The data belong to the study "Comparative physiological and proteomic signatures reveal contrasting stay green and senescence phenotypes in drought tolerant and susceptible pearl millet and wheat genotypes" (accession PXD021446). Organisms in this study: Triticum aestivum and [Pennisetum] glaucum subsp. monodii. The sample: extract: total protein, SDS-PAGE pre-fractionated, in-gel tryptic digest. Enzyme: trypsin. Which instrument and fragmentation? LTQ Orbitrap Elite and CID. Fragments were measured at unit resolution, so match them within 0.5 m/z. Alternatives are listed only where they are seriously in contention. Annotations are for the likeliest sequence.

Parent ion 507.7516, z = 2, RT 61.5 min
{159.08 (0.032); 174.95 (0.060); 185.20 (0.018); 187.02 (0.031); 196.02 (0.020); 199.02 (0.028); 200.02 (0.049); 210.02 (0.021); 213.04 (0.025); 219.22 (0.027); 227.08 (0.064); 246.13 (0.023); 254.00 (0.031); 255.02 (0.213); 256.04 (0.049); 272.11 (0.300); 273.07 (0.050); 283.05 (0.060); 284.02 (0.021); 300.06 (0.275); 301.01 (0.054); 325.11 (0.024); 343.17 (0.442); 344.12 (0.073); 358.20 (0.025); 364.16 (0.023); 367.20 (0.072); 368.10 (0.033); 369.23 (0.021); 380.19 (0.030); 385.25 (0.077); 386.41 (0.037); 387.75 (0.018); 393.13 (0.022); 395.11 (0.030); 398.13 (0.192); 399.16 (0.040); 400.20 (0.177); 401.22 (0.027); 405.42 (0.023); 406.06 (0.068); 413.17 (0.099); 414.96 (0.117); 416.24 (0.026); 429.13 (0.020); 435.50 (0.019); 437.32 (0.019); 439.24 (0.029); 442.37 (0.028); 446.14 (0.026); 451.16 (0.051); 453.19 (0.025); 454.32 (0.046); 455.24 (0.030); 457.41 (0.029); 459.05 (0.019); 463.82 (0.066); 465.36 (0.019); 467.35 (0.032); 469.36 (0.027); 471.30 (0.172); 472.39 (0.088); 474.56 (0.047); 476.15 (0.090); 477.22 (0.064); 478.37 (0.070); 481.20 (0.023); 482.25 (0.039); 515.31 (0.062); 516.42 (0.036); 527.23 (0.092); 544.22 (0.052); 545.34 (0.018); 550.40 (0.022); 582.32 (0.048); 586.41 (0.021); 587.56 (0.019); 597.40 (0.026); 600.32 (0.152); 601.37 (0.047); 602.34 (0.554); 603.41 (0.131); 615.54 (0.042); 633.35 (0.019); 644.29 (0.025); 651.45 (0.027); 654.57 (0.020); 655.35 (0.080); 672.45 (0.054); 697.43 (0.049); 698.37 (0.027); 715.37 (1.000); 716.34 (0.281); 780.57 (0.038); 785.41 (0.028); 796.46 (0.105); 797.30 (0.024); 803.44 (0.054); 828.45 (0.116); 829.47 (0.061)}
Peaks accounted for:
246.13	y2
343.17	y3
471.30	y4
600.32	y5
715.37	y6
828.45	y7
414.96	y7++
300.06	b2
544.22	b4
582.32	y5-H2O
272.11	a2
545.34	b4 13C
601.37	y5 13C
716.34	y6 13C
829.47	y7 13C
Proposed peptide: WLDEQPAR
Posterior probability: 99%
Formula: C45H67N13O14 | Precursor mass error: -4.3 ppm | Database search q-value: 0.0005 | Order not fixed by the main ion series: A7-R8